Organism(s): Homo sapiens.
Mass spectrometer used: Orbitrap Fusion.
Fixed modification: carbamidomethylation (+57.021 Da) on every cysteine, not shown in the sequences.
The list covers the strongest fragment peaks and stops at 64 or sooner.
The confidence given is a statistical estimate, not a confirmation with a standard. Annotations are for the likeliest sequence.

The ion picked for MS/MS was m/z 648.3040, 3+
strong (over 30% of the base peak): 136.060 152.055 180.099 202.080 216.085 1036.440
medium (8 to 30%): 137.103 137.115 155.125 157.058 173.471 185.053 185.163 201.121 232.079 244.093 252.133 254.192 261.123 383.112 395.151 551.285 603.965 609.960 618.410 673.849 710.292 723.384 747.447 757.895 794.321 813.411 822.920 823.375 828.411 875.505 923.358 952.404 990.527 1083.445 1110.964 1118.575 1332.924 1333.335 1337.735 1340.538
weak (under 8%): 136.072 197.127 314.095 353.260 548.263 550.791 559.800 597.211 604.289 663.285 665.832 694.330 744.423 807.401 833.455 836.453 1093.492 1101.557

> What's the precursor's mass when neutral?
1941.890 Da, where the mass equals 3 times (m/z − 1.00728).

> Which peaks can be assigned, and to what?
  155.125 y1 +K(+8.01)
  254.192 y2 +V
  353.260 y3 +V
  618.410 y5 +EK(+8.01)
  747.447 y6 +E
  875.505 y7 +Q
  990.527 y8 +D
  1118.575 y9 +Q
  559.800 y9++
  673.849 y11++ +DI
  723.384 y12++ +V
  202.080 b2 +SN
  137.115 y1-H2O
  1101.557 y9-NH3
  550.791 y9-H2O++
  551.285 y9-NH3++
  757.895 y13-H3PO4++
  185.053 b2-NH3
  314.095 b3-NH3

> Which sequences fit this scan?
SNES(+79.97)VDIQDQEEK(+8.01)VVK(+8.01)
Probability: 0.99

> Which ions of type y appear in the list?
y1, y2, y3, y5, y6, y7, y8, y9, y11 and y12.

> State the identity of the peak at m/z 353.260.
The ion at m/z 353.260 is y3, corresponding to the last 3 residues (VVK), charge 1+.

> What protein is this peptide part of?
Telomere-associated protein RIF1 (RIF1, Q5UIP0), residues 1576 to 1591.

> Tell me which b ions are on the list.
b2.